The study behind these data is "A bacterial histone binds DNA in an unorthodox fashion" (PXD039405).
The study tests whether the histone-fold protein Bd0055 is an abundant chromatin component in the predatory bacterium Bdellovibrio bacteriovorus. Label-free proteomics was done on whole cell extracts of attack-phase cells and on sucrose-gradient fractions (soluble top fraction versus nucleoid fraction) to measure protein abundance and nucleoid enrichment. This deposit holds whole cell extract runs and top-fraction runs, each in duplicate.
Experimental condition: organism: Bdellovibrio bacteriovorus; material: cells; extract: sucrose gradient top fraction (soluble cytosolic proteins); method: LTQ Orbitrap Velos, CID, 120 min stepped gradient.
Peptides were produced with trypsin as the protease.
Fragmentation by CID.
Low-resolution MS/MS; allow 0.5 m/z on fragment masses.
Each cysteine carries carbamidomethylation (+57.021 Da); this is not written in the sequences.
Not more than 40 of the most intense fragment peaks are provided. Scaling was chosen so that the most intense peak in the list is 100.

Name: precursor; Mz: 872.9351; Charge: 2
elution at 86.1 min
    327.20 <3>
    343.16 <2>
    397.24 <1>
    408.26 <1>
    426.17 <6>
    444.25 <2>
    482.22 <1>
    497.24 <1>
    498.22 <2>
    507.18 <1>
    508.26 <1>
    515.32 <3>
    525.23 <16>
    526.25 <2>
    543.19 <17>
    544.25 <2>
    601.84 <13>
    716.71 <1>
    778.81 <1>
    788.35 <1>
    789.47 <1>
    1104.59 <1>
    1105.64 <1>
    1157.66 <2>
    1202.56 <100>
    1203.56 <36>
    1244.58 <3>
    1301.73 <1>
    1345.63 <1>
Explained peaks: y_11 = 1202.56, y_11²⁺ = 601.84, b_3 = 343.16, b_4 = 444.25, b_5 = 543.19, b_4-H2O = 426.17, b_5-H2O = 525.23, b_5 isotope = 544.25, y_11 isotope = 1203.56
Best candidate: VDQTVPPMAQYPAAEK
ID confidence: 0.90
Elemental formula: C77H121N19O25S; Monoisotopic mass: 1743.8502 Da; Error: +3.1 ppm; Explained intensity: 86%; Bonds covered: 3 of 15; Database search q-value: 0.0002; Protein: Adventurous gliding motility protein U (agmU, Q6MMZ1); Precursor neutral mass: 1743.856 Da